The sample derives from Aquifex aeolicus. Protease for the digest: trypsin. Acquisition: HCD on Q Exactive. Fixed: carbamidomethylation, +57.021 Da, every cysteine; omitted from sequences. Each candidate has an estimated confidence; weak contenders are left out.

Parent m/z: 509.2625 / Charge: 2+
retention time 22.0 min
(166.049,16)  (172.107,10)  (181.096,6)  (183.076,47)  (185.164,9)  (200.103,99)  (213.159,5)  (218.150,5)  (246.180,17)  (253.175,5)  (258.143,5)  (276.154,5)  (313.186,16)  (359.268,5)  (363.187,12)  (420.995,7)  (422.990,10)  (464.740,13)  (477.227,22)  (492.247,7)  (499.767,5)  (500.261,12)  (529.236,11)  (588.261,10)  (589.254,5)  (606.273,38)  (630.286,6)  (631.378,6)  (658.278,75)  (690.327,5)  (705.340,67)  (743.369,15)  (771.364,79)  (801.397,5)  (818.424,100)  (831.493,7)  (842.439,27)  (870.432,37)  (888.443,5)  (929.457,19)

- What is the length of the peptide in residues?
  The peptide is 9 residues long.

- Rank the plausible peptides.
  AQLVENSEK
Posterior probability: 99%

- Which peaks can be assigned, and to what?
  276.154	y2
363.187	y3
477.227	y4
606.273	y5
705.340	y6
818.424	y7
200.103	b2
313.186	b3
258.143	y2-H2O
588.261	y5-H2O
801.397	y7-NH3
929.457	y8-NH3
464.740	y8-H2O^2+
183.076	b2-NH3
172.107	a2
500.261	p-H2O^2+
185.164	internal LV-CO
213.159	internal LV

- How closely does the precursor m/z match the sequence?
  m/z calculated: 509.2642. Resulting error: -3.3 ppm.

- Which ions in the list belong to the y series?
  y2, y3, y4, y5, y6 and y7.

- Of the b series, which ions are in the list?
  b2 and b3.

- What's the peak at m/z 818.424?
  m/z 818.424: y7, the last 7 residues (LVENSEK), charge 1+.